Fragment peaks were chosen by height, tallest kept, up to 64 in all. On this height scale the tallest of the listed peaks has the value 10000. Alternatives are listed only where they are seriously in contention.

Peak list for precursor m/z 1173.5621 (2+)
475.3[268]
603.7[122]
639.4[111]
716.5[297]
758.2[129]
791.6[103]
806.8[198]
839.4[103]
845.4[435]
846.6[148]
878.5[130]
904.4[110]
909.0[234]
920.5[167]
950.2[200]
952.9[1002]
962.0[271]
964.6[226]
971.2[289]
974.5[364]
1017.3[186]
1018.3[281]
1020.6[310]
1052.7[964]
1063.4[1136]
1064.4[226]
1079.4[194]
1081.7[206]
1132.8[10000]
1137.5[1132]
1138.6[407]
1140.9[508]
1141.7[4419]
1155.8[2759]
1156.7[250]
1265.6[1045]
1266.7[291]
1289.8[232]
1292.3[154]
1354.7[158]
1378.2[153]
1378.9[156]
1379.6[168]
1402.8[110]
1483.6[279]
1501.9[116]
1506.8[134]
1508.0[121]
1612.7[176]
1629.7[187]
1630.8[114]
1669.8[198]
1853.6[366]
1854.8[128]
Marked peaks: 475.3 -> y5, 716.5 -> y7, 845.4 -> y8, 909.0 -> y15^2, 950.2 -> b8-18, 952.9 -> y16^2, 974.5 -> y9, 1052.7 -> y18^2, 1063.4 -> b9-18, 1081.7 -> b9, 1137.5 -> y10, 1138.6 -> y10+i, 1265.6 -> y11, 1266.7 -> y11+i, 1483.6 -> b12-18, 1853.6 -> b15-18
Sequences that fit:
  (+42.01)-AEAESM(+15.99)YQIKYEELQSLAGK: probable, 85%
PTMs: acetylation on the N-terminus and oxidation on M6 | Elemental formula: C102H160N24O37S | Share of listed intensity explained: 27% | Backbone bonds with an ion: 9 of 19 | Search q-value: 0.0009 | Neutral mass: 2345.110 Da | Residues the ladder does not order: A1-E2, A3-E4, M6-I9, L14-Q15, S16-K20

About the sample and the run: The sample was sourced from Homo sapiens. Sample details: strain: MCF-7; material: cells; extract: immunoprecipitate, in-gel trypsin digest. The digesting enzyme was trypsin. Fragment tolerance: 0.5 m/z.